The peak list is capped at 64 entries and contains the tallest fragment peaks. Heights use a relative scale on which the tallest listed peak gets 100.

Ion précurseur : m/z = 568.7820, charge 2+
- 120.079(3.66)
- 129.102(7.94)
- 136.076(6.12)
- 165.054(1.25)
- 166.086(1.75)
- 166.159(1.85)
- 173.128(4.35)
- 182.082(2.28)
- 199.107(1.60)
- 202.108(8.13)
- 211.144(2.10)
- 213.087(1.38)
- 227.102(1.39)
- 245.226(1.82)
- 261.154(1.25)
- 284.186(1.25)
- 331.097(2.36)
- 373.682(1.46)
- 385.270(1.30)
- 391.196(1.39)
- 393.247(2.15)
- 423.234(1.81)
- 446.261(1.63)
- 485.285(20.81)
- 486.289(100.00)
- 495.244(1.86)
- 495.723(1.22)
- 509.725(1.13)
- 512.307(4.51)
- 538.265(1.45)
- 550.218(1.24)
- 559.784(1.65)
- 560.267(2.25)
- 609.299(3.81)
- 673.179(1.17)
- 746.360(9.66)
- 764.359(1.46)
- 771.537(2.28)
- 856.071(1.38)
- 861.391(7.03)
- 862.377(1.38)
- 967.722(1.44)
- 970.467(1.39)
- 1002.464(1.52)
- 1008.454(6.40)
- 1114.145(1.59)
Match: KFDHADRTF
Certainty: confident
Theoretical neutral mass: 1135.5411 Da | Explained intensity: 18% | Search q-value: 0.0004 | From protein: Lipopolysaccharide-responsive and beige-like anchor protein (LRBA, P50851) | Protein positions: 2332-2340 | Order taken from the database: R7-T8
Fragment annotation:
120.079: imm(F)
166.086: y1
373.682: y6++
391.196: b3
423.234: y3
495.723: y8-H2O++
538.265: y4
560.267: p-NH3++
609.299: y5
746.360: y6
861.391: y7
1008.454: y8

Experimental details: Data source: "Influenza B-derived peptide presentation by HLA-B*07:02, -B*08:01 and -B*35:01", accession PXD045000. Derived from Homo sapiens. Conditions of this sample: strain: C1R.B*35:01; material: B-lymphoblastoid cells; genotype: transfected with HLA-B*35:01; treatment: uninfected; extract: HLA class I peptides immunopurified with W6/32 antibody; fraction: pool 2. A protease was not used on the sample before the peptides were measured. Mass spectrometer: Q Exactive.